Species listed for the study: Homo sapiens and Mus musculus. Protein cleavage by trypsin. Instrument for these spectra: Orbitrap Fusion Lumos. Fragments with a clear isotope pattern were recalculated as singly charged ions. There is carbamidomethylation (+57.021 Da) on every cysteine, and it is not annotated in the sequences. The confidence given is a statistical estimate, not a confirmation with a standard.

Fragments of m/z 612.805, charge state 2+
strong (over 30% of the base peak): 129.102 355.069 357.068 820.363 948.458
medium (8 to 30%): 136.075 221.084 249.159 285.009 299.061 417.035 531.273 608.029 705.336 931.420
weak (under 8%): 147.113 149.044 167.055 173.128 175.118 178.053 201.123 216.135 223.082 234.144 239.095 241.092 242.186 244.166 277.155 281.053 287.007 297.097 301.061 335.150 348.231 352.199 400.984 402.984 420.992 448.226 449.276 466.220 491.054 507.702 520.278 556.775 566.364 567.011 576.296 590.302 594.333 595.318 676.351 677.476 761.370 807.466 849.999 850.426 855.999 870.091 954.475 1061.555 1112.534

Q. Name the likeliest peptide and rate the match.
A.
#1 YLKDEQLCR [high]

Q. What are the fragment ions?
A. 136.075 = immonium Y, 175.118 = y1, 242.186 = internal LK, 249.159 = a2, 277.155 = b2, 335.150 = y2, 466.220 = y7-NH3^2, 520.278 = b4, 531.273 = y8^2, 576.296 = y4, 705.336 = y5, 820.363 = y6, 948.458 = y7

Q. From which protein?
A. Lysine-specific demethylase 9 (RSBN1, Q5VWQ0, Homo sapiens), residues 311 to 319; number of other genes with the same peptide: 1.

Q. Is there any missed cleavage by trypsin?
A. After K3; 1 in total.

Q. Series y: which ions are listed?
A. y1, y2, y4, y5, y6, y7 and y8.

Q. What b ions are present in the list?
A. b2 and b4.